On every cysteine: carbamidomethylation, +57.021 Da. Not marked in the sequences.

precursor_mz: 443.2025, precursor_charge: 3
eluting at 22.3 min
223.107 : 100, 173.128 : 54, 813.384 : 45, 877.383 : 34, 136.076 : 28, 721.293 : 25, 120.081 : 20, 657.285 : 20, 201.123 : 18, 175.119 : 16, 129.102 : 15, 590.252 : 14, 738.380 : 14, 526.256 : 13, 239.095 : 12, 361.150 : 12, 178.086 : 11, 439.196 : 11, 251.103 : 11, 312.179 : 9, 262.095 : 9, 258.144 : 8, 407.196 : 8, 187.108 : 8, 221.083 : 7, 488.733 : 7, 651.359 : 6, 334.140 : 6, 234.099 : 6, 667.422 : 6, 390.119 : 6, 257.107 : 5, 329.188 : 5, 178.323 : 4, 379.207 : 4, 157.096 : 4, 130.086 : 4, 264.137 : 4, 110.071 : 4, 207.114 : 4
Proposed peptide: SYTVGVMMM(+15.99)HR (confidence 0.60); alternatively SYTVGVMM(+15.99)MHR (confidence 0.40)
The doubt is over which residue is modified.
Observed mass: 1326.586 Da
Fragment matches, assuming the first: 175.119 (y1) | 312.179 (y2) | 590.252 (y4) | 721.293 (y5) | 361.150 (y5^2) | 877.383 (y7) | 439.196 (y7^2) | 488.733 (y8^2) | 251.103 (b2) | 526.256 (y4-CH4SO) | 813.384 (y7-CH4SO) | 407.196 (y7-CH4SO^2) | 334.140 (b3-H2O) | 223.107 (a2) | 129.102 (int. VG-CO) | 157.096 (int. VG) | 173.128 (int. TV-CO) | 201.123 (int. TV) | 258.144 (int. TVG) | 110.071 (Imm-H) | 136.076 (Imm-Y)

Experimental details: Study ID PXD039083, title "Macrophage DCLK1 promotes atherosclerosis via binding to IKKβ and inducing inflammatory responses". Species of origin: Homo sapiens. Digestion was done with trypsin. Mass spectrometer: Q Exactive Plus. Fragmentation method: HCD.